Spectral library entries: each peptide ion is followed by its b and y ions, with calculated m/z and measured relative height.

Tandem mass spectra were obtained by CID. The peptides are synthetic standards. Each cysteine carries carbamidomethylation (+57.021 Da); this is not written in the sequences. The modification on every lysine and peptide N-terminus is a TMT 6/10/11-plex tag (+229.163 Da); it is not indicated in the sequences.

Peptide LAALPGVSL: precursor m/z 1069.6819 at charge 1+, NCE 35
peak_mz: 343.2543 | ab: 0.080 | annotation: b1
peak_mz: 414.2914 | ab: 0.210 | annotation: b2
peak_mz: 472.2766 | ab: 0.060 | annotation: y5
peak_mz: 485.3285 | ab: 0.460 | annotation: b3
peak_mz: 585.3607 | ab: 0.040 | annotation: y6
peak_mz: 598.4125 | ab: 1.000 | annotation: b4
peak_mz: 656.3978 | ab: 0.030 | annotation: y7
peak_mz: 695.4653 | ab: 0.020 | annotation: b5
peak_mz: 752.4868 | ab: 0.100 | annotation: b6
peak_mz: 851.5552 | ab: 0.480 | annotation: b7
peak_mz: 938.5872 | ab: 0.190 | annotation: b8

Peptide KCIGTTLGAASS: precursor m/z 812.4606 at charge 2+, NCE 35
peak_mz: 560.3334 | ab: 0.220 | annotation: b6^2
peak_mz: 587.4281 | ab: 0.030 | annotation: b1
peak_mz: 616.8755 | ab: 0.300 | annotation: b7^2
peak_mz: 645.3862 | ab: 0.640 | annotation: b8^2
peak_mz: 680.9048 | ab: 0.730 | annotation: b9^2
peak_mz: 707.3570 | ab: 0.040 | annotation: y8
peak_mz: 716.4233 | ab: 1.000 | annotation: b10^2
peak_mz: 747.4587 | ab: 0.020 | annotation: b2
peak_mz: 759.9393 | ab: 0.630 | annotation: b11^2
peak_mz: 860.5428 | ab: 0.040 | annotation: b3
peak_mz: 917.5643 | ab: 0.030 | annotation: b4
peak_mz: 1018.6119 | ab: 0.050 | annotation: b5
peak_mz: 1119.6597 | ab: 0.050 | annotation: b6
peak_mz: 1232.7437 | ab: 0.050 | annotation: b7
peak_mz: 1289.7651 | ab: 0.020 | annotation: b8
peak_mz: 1360.8022 | ab: 0.020 | annotation: b9

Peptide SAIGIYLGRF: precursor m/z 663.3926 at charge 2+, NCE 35
peak_mz: 317.2022 | ab: 0.310 | annotation: b1
peak_mz: 322.1874 | ab: 0.030 | annotation: y2
peak_mz: 328.1818 | ab: 0.030 | annotation: y5^2
peak_mz: 379.2088 | ab: 0.080 | annotation: y3
peak_mz: 388.2393 | ab: 0.550 | annotation: b2
peak_mz: 492.2929 | ab: 0.120 | annotation: y4
peak_mz: 501.3234 | ab: 0.490 | annotation: b3
peak_mz: 558.3448 | ab: 0.700 | annotation: b4
peak_mz: 580.8531 | ab: 0.890 | annotation: b9^2
peak_mz: 655.3562 | ab: 0.270 | annotation: y5
peak_mz: 671.4290 | ab: 0.790 | annotation: b5
peak_mz: 768.4403 | ab: 0.120 | annotation: y6
peak_mz: 825.4617 | ab: 0.880 | annotation: y7
peak_mz: 834.4922 | ab: 1.000 | annotation: b6
peak_mz: 938.5458 | ab: 0.410 | annotation: y8
peak_mz: 947.5764 | ab: 0.450 | annotation: b7
peak_mz: 1004.5978 | ab: 0.220 | annotation: b8
peak_mz: 1009.5829 | ab: 0.380 | annotation: y9

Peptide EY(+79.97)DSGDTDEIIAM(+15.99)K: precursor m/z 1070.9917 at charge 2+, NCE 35
peak_mz: 359.2128 | ab: 0.060 | annotation: b1
peak_mz: 376.2757 | ab: 0.180 | annotation: y1
peak_mz: 523.3112 | ab: 0.100 | annotation: y2
peak_mz: 594.3483 | ab: 0.260 | annotation: y3
peak_mz: 602.2424 | ab: 0.060 | annotation: b2
peak_mz: 640.8339 | ab: 0.010 | annotation: y9^2
peak_mz: 707.4323 | ab: 0.140 | annotation: y4
peak_mz: 717.2694 | ab: 1.000 | annotation: b3
peak_mz: 804.3015 | ab: 0.060 | annotation: b4
peak_mz: 820.5164 | ab: 0.140 | annotation: y5
peak_mz: 861.3229 | ab: 0.040 | annotation: b5
peak_mz: 891.8890 | ab: 0.010 | annotation: y13^2
peak_mz: 949.5590 | ab: 0.480 | annotation: y6
peak_mz: 976.3499 | ab: 0.960 | annotation: b6
peak_mz: 1077.3975 | ab: 0.020 | annotation: b7
peak_mz: 1165.6335 | ab: 0.550 | annotation: y8
peak_mz: 1192.4244 | ab: 0.620 | annotation: b8
peak_mz: 1280.6605 | ab: 0.040 | annotation: y9
peak_mz: 1321.4670 | ab: 0.170 | annotation: b9
peak_mz: 1337.6820 | ab: 0.050 | annotation: y10
peak_mz: 1424.7140 | ab: 0.560 | annotation: y11
peak_mz: 1434.5511 | ab: 0.240 | annotation: b10
peak_mz: 1539.7410 | ab: 0.030 | annotation: y12
peak_mz: 1547.6351 | ab: 0.390 | annotation: b11
peak_mz: 1618.6722 | ab: 0.190 | annotation: b12
peak_mz: 1765.7076 | ab: 0.060 | annotation: b13
peak_mz: 1782.7706 | ab: 0.020 | annotation: y13

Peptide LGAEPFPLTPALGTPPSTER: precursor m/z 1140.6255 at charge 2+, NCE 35
peak_mz: 343.2543 | ab: 0.082 | annotation: b1
peak_mz: 400.2757 | ab: 0.177 | annotation: b2
peak_mz: 471.3128 | ab: 0.200 | annotation: b3
peak_mz: 492.2412 | ab: 0.024 | annotation: y4
peak_mz: 589.2940 | ab: 0.035 | annotation: y5
peak_mz: 600.3555 | ab: 0.729 | annotation: b4
peak_mz: 670.3644 | ab: 0.035 | annotation: y13^2
peak_mz: 686.3468 | ab: 0.365 | annotation: y6
peak_mz: 697.4082 | ab: 0.106 | annotation: b5
peak_mz: 718.8908 | ab: 0.024 | annotation: y14^2
peak_mz: 787.3945 | ab: 0.059 | annotation: y7
peak_mz: 792.4250 | ab: 0.094 | annotation: y15^2
peak_mz: 844.4766 | ab: 0.565 | annotation: b6
peak_mz: 905.4727 | ab: 0.024 | annotation: y17^2
peak_mz: 941.5294 | ab: 0.047 | annotation: b7
peak_mz: 957.5000 | ab: 0.106 | annotation: y9
peak_mz: 969.5020 | ab: 0.024 | annotation: y19^2
peak_mz: 1028.5371 | ab: 0.047 | annotation: y10
peak_mz: 1054.6134 | ab: 0.235 | annotation: b8
peak_mz: 1125.5898 | ab: 0.306 | annotation: y11
peak_mz: 1155.6611 | ab: 0.177 | annotation: b9
peak_mz: 1226.6376 | ab: 0.165 | annotation: y12
peak_mz: 1252.7139 | ab: 0.012 | annotation: b10
peak_mz: 1323.7510 | ab: 0.059 | annotation: b11
peak_mz: 1339.7216 | ab: 0.059 | annotation: y13
peak_mz: 1436.7744 | ab: 0.624 | annotation: y14
peak_mz: 1493.8566 | ab: 0.035 | annotation: b13
peak_mz: 1583.8428 | ab: 0.059 | annotation: y15
peak_mz: 1594.9042 | ab: 0.271 | annotation: b14
peak_mz: 1680.8955 | ab: 1.000 | annotation: y16
peak_mz: 1809.9381 | ab: 0.047 | annotation: y17
peak_mz: 1880.9752 | ab: 0.035 | annotation: y18
peak_mz: 1937.9967 | ab: 0.153 | annotation: y19